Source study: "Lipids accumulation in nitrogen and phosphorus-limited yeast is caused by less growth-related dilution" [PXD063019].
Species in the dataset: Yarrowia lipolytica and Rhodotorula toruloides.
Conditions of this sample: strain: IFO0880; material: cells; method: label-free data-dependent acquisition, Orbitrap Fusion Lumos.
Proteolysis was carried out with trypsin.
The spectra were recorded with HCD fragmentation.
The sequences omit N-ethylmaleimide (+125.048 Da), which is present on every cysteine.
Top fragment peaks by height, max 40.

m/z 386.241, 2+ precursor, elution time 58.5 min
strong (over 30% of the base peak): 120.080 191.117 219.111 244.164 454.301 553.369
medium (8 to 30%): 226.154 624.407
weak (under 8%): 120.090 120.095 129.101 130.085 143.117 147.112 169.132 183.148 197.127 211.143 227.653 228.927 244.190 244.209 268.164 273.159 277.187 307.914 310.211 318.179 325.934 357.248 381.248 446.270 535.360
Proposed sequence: FAVPLPK (very strong, 99%)
Chemical formula: C39H62N8O8 | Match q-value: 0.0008 | Neutral mass: 770.467 Da
Peaks accounted for: 120.080 F immonium, 129.101 y(1)-H2O, 130.085 y(1)-NH3, 147.112 y(1), 169.132 int VP-CO, 183.148 int PL-CO, 191.117 a(2), 197.127 int VP, 211.143 int PL, 219.111 b(2), 226.154 y(2)-H2O, 227.653 y(4)++, 244.164 y(2), 268.164 int AVP, 277.187 y(5)++, 310.211 int VPL, 318.179 b(3), 357.248 y(3), 381.248 int AVPL, 454.301 y(4), 553.369 y(5), 624.407 y(6)